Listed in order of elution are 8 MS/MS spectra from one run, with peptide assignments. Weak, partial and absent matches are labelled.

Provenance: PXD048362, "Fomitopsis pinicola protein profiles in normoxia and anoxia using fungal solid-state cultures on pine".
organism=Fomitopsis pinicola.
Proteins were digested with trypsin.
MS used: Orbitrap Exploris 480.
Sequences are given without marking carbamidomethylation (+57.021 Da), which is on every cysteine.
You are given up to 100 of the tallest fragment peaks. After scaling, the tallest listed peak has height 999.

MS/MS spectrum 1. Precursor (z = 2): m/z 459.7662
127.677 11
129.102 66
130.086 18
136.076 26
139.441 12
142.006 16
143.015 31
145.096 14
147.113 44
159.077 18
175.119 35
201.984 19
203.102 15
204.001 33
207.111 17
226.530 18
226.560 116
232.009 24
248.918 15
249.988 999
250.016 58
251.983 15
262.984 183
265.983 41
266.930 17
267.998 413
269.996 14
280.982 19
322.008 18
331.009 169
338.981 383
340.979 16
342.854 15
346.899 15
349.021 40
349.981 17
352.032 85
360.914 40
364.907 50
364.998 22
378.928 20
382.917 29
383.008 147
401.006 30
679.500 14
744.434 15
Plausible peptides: no reliable match

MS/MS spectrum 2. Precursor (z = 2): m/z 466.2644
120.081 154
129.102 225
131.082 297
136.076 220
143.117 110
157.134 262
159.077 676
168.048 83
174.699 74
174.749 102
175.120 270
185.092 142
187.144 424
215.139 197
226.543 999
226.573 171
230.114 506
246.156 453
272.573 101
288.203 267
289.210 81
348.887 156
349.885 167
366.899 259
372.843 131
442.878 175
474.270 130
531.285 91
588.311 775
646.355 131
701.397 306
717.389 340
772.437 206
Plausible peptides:
  TLAQLTER (confidence 40%)
  TLATADLAR (confidence 20%)
  none of these (confidence 40%)
The evidence is split between these peptides.
Peak labels (best match):
- 175.12: y1
- 646.36: y5
- 717.39: y6
- 215.14: b2
- 187.14: a2
Probable second peptide in the scan: SAALGGLDAR, 2+, precursor 465.75. Ions: b2 159.08, b3 230.11, y2 246.16, y4 474.27, y5 531.29, y6 588.31, y7 701.40

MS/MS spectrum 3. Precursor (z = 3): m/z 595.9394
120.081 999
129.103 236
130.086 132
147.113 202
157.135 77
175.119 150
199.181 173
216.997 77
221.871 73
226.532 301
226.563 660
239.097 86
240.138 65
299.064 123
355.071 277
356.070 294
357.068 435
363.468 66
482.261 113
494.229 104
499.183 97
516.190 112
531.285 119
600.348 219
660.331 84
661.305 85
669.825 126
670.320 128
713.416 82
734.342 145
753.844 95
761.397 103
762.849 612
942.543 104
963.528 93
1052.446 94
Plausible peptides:
  GGFGEERYETEEVQR (confidence 90%)
Peak labels:
- 175.12: y1
- 531.29: y4
- 660.33: y5
- 669.83: y10^2
- 734.34: y11^2
- 762.85: y12^2
- 661.31: y10-NH3^2
- 753.84: y12-H2O^2
- 120.08: F immonium

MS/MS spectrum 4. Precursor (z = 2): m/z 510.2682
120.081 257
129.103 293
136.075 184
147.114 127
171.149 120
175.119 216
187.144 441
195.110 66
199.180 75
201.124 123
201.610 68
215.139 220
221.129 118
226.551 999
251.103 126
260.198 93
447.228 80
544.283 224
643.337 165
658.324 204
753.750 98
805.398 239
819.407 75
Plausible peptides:
  TLFNPNASR (confidence 95%)
Peak labels:
- 175.12: y1
- 447.23: y4
- 544.28: y5
- 658.32: y6
- 805.40: y7
- 215.14: b2
- 187.14: a2
- 120.08: F immonium

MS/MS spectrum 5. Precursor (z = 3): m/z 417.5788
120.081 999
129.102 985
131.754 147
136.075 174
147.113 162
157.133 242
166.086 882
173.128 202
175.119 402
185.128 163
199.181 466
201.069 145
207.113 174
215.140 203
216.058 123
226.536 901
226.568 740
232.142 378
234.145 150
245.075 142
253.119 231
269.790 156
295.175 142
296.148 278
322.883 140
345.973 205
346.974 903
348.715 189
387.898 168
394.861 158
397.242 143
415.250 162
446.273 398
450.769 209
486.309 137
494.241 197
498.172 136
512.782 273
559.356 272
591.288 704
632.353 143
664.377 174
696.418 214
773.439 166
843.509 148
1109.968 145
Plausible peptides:
  LIAEQHIALSR (confidence 90%)
Peak labels:
- 175.12: y1
- 446.27: y4
- 559.36: y5
- 696.42: y6
- 348.72: y6^2
- 512.78: y9^2
- 199.18: a2

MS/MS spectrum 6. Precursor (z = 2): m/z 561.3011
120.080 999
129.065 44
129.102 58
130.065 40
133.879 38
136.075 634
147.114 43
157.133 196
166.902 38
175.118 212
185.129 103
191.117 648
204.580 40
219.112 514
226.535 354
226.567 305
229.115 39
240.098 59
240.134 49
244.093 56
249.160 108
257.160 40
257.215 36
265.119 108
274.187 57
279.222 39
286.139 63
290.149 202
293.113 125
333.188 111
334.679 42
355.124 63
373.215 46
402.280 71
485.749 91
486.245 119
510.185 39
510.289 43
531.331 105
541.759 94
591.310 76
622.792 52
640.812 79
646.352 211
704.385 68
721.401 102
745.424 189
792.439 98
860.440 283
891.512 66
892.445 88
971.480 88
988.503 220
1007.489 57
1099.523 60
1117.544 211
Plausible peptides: none found
Part of the spectrum fits: AFALYEQDVDEKVR, 3+, precursor 561.62. Ions: y1 175.12, b2 219.11, y2 274.19, b3 290.15, y3 402.28, y5 646.35, y6 745.42, y8 988.50, y9 1117.54

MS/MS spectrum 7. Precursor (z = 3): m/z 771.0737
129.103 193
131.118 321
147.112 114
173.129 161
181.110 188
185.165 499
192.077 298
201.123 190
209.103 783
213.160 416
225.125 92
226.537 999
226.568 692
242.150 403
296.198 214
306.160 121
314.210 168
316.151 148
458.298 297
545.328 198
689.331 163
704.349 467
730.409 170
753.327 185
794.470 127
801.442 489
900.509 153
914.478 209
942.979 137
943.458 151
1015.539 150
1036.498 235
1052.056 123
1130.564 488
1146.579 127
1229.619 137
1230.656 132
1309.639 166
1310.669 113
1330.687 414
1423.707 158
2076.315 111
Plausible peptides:
  AHPDKLNLIYTLDKPSDGWK (confidence 90%)
Peak labels:
- 147.11: y1
- 689.33: y6
- 1146.58: y10
- 1309.64: y11
- 1052.06: y18^2
- 209.10: b2
- 306.16: b3
- 129.10: y1-H2O
- 181.11: a2
Probable second peptide in the scan: IVTVDDVANASPTIK, 2+, precursor 771.92. Ions: b2 213.16, b3 314.21, y4 458.30, y5 545.33, y7 730.41, y8 801.44, y9 900.51, y10 1015.54, y11 1130.56, y13 1330.69

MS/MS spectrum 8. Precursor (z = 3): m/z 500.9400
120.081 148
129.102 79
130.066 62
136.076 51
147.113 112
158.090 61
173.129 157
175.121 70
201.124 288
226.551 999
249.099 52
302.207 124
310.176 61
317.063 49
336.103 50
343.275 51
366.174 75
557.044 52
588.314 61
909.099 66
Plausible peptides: not identified